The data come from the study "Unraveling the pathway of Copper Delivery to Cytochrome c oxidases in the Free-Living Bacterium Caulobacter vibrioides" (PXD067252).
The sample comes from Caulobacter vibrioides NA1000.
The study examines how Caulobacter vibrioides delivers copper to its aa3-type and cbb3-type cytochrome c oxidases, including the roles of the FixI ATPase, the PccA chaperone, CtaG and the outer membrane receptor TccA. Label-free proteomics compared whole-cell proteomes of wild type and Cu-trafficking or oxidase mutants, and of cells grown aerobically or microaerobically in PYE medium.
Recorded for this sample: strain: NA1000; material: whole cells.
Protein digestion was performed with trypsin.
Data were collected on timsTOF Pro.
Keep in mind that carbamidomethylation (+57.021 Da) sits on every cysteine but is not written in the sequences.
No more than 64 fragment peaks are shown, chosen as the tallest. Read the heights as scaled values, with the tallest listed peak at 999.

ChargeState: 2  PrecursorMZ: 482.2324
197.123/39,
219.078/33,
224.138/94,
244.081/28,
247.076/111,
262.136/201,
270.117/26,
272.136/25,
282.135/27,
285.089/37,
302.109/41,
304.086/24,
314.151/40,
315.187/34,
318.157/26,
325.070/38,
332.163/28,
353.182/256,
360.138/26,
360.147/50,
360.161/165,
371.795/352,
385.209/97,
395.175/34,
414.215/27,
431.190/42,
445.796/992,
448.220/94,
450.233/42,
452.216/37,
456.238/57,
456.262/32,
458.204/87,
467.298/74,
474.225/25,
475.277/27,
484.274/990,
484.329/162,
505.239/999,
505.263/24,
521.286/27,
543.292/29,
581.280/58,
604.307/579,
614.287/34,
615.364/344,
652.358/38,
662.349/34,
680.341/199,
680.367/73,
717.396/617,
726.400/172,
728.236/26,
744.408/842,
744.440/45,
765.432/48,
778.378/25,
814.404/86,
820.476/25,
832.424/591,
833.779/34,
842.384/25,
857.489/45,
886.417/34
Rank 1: MDLVGWDK
Probability correct: 0.99
PTMs: none
Error: -3.0 ppm
Share of listed intensity explained: 39%
Backbone bonds with an ion: 6 of 7
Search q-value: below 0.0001
Stretches of unproven order: D7-K8
Ion assignments: {"y4": 505.239, "y6": 717.396, "y7": 832.424, "y5": 604.307, "y2": 262.136, "b3": 360.161, "b2": 247.076, "internal DLVG": 385.209, "y3": 448.220, "internal VGWD": 458.204, "y7-H2O": 814.404, "y3-NH3": 431.190, "a2": 219.078, "internal LVGW": 456.262, "a3": 332.163}